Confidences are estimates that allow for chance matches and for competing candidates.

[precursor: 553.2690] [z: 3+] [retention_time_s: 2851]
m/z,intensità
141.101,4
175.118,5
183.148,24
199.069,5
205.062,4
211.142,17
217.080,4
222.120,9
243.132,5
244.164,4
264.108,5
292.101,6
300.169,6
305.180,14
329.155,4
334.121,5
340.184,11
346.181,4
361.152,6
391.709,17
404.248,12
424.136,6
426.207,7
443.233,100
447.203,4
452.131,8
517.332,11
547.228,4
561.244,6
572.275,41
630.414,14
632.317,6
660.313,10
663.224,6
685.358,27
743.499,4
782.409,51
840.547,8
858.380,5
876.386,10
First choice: IWM(ox)GGVSEPLEPNGR
Reliability: confident
Modified residues: oxidation on M3
Calculated monoisotopic mass: 1656.7930 Da
Error: -4.7 ppm
Backbone bonds with an ion: 10 of 14
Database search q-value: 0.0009
Organism: Mus musculus
Peptide ends: one end was not made by the enzyme
Assigned peaks: y1 = 175.118, int(PL-CO) = 183.148, int(SE-H2O) = 199.069, int(M(ox)G) = 205.062, int(PL) = 211.142, int(SE) = 217.080, y4²⁺ = 222.120, int(LE) = 243.132, b2 = 300.169, y3-NH3 = 329.155, int(WM(ox)) = 334.121, int(EPL) = 340.184, y3 = 346.181, int(M(ox)GGV) = 361.152, y7²⁺ = 391.709, y4-NH3 = 426.207, y4 = 443.233, b3 = 447.203, b5 = 561.244, y5 = 572.275, a6 = 632.317, b6 = 660.313, y6 = 685.358, y7 = 782.409, b8-H2O = 858.380, b8 = 876.386

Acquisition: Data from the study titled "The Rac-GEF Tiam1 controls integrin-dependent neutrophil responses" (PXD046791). The sample under study is from Mus musculus. Digested with trypsin. Spectra from Orbitrap Fusion Lumos, fragmentation method HCD.